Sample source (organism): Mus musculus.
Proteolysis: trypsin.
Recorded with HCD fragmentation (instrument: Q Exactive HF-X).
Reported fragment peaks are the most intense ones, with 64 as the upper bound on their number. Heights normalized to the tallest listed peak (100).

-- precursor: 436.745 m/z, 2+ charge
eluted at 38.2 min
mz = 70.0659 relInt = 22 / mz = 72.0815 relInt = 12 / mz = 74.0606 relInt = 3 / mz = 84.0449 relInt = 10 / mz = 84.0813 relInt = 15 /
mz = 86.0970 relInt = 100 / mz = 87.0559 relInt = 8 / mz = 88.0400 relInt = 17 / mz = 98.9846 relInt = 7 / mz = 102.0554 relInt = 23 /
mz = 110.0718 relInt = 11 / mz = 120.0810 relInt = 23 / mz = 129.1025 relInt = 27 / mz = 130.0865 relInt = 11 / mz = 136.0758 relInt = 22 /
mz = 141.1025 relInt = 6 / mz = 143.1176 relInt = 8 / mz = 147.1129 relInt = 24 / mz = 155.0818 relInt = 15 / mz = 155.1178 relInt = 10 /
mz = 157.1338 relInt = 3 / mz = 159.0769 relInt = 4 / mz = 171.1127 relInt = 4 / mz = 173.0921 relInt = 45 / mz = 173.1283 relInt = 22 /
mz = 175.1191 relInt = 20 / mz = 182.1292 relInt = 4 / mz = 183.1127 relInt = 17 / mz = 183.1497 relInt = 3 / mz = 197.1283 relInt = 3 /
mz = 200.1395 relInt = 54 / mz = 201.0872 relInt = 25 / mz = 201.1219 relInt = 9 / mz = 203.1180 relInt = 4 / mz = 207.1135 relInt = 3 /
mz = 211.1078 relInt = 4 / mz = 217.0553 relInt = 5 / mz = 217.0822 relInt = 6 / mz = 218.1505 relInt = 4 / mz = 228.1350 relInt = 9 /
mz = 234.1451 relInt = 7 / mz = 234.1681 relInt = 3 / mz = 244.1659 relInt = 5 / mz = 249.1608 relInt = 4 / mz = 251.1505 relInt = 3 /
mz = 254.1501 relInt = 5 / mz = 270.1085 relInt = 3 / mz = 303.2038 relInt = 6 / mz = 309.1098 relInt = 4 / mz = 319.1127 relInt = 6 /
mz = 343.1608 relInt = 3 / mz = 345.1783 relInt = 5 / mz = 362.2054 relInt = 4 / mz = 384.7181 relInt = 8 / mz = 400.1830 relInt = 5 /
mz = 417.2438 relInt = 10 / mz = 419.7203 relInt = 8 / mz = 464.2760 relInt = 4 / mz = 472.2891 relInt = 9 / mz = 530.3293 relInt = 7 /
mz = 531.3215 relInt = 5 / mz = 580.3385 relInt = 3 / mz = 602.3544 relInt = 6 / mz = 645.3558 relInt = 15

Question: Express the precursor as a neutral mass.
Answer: 871.475 Da; that is (m/z − 1.00728) times 2.

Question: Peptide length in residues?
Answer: Number of residues: 8.

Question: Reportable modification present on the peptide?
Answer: Negative.

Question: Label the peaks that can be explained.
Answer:
72.0815	imm(V)
84.0813	imm(K-NH3)
86.0970	imm(L/I)
87.0559	a1
88.0400	imm(D)
129.1025	y1-H2O
130.0865	y1-NH3
147.1129	y1
200.1395	a2
211.1078	b2-NH3
228.1350	b2
303.2038	y3
343.1608	b3
400.1830	DING internal
417.2438	y4
530.3293	y5
645.3558	y6

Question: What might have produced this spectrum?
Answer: NLDINGVK
Reliability: 0.99